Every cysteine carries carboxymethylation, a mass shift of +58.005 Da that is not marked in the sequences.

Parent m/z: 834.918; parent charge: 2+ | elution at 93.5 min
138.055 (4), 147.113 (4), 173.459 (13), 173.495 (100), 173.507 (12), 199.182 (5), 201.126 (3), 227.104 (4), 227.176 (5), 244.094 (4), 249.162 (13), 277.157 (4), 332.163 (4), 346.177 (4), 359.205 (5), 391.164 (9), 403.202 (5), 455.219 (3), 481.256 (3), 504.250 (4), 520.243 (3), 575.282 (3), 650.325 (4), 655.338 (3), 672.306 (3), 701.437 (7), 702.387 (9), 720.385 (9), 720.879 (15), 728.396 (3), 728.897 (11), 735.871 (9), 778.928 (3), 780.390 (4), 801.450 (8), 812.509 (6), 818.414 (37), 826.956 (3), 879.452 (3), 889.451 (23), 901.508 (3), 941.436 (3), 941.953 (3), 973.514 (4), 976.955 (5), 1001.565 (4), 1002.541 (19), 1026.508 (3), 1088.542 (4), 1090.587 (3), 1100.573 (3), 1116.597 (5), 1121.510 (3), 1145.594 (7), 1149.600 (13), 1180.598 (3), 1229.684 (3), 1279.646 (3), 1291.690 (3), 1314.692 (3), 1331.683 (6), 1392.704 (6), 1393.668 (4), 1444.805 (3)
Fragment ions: 818.414 y7, 889.451 y8, 1002.541 y9, 249.162 a2, 1149.600 y10, 391.164 int NEF, 1392.704 y12, 504.250 int INEF, 147.113 y1, 277.157 b2, 780.390 b6, 650.325 y5, 672.306 int PALCTQ, 520.243 b4
Peptide call: YINEFLAPALCTQK
Conf.: 99%
Other candidates: -
PTMs: only the fixed ones
Monoisotopic mass: 1667.8229 Da
Backbone bonds with an ion: 7 of 13
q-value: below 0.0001
Protein match: phosphopyruvate hydratase (A0A4X1W8R1)
Order taken from the database: Y1-I2, N3-E4, P8-A9, L10-Q13
Likely interfering peptide: LVPELDTVVPLESTR (2+), giving 702.387 y6, 801.450 y7, 1001.565 y9, 1116.597 y10, 1229.684 y11

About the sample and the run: This one is from Sus scrofa. Sample conditions: material: vocal fold; treatment: native (not decellularized). Proteolysis was carried out with trypsin. Data acquired on Orbitrap Fusion.